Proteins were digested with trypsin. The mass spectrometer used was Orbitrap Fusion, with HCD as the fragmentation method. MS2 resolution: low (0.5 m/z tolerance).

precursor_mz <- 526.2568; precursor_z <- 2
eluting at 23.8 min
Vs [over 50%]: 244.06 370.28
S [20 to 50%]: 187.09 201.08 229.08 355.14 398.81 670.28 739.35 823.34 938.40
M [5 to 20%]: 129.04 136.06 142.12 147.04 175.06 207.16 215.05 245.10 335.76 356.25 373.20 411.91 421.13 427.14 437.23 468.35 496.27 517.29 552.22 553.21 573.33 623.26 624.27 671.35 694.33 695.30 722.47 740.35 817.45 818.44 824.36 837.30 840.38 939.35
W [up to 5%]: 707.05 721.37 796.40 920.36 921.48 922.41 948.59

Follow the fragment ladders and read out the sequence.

Precursor: m/z 526.2568; charge: 2+; neutral mass: 1050.499 Da.

Start at 19.018 (water plus a proton) and follow the y series from the C-terminus:
y1 175.06: +156.04 = R
y3 437.23: +262.17 = a gap that may be D + F, or D + M(+15.99), or M + M, or V + Y (this step gives no order)
y4 552.22: +114.99 = D
y5 623.26: +71.04 = A
y6 694.33: +71.07 = A
y7 823.34: +129.01 = E
y8 938.40: +115.06 = D
From the end of the y ladder to the whole peptide (MH+): 113.11 = L/I

Putting the steps together: LDEAAD[262.17]R. This is not a full sequence. Mass does not tell L from I, so L stands for either.

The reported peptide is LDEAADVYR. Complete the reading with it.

262.17 Da is VY, whose residues add up to 262.132.
The whole peptide comes to 1050.498 Da, against 1050.499 measured.

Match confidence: 99%
Ions assigned:
mz,ion
136.06,imm. Y
175.06,y(1)
201.08,a(2)
229.08,b(2)
437.23,y(3)
517.29,p-H2O++
552.22,y(4)
623.26,y(5)
624.27,y(5) iso1
694.33,y(6)
823.34,y(7)
824.36,y(7) iso1
920.36,y(8)-H2O
938.40,y(8)